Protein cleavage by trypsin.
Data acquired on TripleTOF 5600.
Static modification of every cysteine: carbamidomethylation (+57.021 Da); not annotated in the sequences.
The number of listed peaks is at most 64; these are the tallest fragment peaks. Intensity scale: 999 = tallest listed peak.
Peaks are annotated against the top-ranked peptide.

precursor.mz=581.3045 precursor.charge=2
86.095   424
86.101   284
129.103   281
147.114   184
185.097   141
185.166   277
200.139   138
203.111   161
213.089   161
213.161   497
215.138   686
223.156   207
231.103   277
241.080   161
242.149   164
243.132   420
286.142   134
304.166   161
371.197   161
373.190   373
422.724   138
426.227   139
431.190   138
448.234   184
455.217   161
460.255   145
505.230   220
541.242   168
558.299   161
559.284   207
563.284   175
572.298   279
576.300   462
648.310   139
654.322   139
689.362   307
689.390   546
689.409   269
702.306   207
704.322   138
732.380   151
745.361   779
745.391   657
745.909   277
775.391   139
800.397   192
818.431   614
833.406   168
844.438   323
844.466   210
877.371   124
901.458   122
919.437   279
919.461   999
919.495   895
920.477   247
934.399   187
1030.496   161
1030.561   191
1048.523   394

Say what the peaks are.
* 86.095 = immonium L/I
* 129.103 = y1-H2O+
* 147.114 = y1+
* 215.138 = a2+
* 243.132 = b2+
* 448.234 = y4+
* 455.217 = b4-H2O+
* 572.298 = parent-H2O++
* 576.300 = y5+
* 689.390 = y6+
* 818.431 = y7+
* 901.458 = y8-H2O+
* 919.461 = y8+
* 1030.496 = y9-H2O+
* 1048.523 = y9+

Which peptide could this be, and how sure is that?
{"LETELQEATK": 0.99}

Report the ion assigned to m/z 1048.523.
The ion at m/z 1048.523 is y9+, corresponding to the last 9 residues (ETELQEATK), charge 1+.

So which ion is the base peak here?
At m/z 919.461: y8+, corresponding to the last 8 residues (TELQEATK), charge 1+.